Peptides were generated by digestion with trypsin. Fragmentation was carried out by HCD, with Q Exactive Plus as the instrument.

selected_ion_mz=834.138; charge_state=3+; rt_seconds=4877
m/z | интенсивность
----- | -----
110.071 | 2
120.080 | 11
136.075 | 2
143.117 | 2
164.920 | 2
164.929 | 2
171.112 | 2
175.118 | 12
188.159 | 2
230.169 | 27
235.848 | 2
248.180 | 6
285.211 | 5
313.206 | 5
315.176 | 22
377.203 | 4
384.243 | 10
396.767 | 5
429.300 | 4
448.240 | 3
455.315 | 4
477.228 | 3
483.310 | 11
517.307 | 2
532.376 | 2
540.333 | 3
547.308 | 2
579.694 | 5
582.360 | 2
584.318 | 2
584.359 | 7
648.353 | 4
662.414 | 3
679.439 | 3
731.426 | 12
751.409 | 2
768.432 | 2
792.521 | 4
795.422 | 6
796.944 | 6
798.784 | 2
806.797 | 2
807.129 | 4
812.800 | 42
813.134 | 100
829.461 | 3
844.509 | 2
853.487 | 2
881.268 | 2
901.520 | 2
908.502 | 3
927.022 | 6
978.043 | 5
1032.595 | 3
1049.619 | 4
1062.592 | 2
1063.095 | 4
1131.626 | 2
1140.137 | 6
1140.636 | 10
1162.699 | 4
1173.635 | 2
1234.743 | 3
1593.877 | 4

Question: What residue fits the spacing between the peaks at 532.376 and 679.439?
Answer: A difference of 147.063 is observed; it matches phenylalanine (F), residue mass 147.068.

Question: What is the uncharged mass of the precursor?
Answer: Applying (m/z − 1.00728) × 3 yields 2499.392 Da.

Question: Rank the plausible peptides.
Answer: [TMT6plex]-M[Oxidation]AVTFIGNSTAIQELFK[TMT6plex]R (high)

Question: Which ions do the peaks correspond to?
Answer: 120.080: imm. F | 175.118: y1 | 230.169: intact tag | 377.203: b1 | 384.243: b2-CH4SO | 396.767: y4 2+ | 448.240: b2 | 483.310: b3-CH4SO | 532.376: y2 | 547.308: b3 | 584.359: b4-CH4SO | 648.353: b4 | 662.414: y3-NH3 | 679.439: y3 | 731.426: b5-CH4SO | 768.432: y11 2+ | 792.521: y4 | 795.422: b5 | 796.944: y12 2+ | 812.800: prec-CH4SO 3+ | 813.134: prec-CH4SO 3+ isotope | 844.509: b6-CH4SO | 853.487: y13 2+ | 908.502: b6 | 927.022: y14 2+ | 1032.595: y6-NH3 | 1049.619: y6 | 1062.592: y17 2+ | 1063.095: y17 2+ isotope | 1162.699: y7